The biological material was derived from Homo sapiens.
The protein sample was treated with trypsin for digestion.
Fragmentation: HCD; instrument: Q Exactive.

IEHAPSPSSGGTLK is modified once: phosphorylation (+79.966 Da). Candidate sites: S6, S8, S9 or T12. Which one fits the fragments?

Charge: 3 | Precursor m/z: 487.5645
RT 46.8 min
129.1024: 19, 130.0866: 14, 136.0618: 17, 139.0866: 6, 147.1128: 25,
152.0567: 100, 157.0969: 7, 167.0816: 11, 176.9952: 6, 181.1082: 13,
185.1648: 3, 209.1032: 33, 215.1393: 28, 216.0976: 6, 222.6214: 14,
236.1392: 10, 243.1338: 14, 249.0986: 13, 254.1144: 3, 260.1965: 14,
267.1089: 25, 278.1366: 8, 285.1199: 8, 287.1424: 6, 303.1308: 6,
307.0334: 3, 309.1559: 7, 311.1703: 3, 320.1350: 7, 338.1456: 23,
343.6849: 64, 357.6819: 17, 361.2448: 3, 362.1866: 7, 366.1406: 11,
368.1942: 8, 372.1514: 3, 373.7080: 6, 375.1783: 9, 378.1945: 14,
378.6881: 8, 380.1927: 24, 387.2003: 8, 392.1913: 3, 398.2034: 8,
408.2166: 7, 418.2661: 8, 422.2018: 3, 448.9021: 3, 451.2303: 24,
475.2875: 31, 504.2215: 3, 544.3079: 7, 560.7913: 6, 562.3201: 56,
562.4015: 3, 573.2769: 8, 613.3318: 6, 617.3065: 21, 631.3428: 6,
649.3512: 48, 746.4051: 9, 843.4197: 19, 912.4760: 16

The ion evidence from y8^2 at 373.7080, y7 at 649.3512 and y8 at 746.4051 matches a modified S6 and not a modification on S8. y6 at 562.3201, y7 at 649.3512 and y8 at 746.4051 can be explained by S6 but not by S9. The signal assigned to y5 at 475.2875, y6 at 562.3201 and y7 at 649.3512 is compatible with S6 and not with T12. Answer: S6 (IEHAPS(+79.97)PSSGGTLK).

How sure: 99%
Peak annotations: y1 147.1128; y2 260.1965; y3 361.2448; y4 418.2661; y5 475.2875; y6 562.3201; y7 649.3512; y8 746.4051; y8^2 373.7080; b2 243.1338; b3 380.1927; b4 451.2303; y1-H2O 129.1024; y1-NH3 130.0866; y6-H2O 544.3079; y7-H2O 631.3428; y9-H3PO4^2 408.2166; y10-H3PO4 912.4760; y12-H3PO4^2 560.7913; b3-H2O 362.1866; b6-H3PO4 617.3065; b6-H3PO4^2 309.1559; b7-H3PO4^2 357.6819; a2 215.1393; int. HA-CO 181.1082; int. HA 209.1032; int. GGT 216.0976; int. EH-H2O 249.0986; int. EH 267.1089; int. SGGT 303.1308; int. EHA-H2O 320.1350; int. EHA 338.1456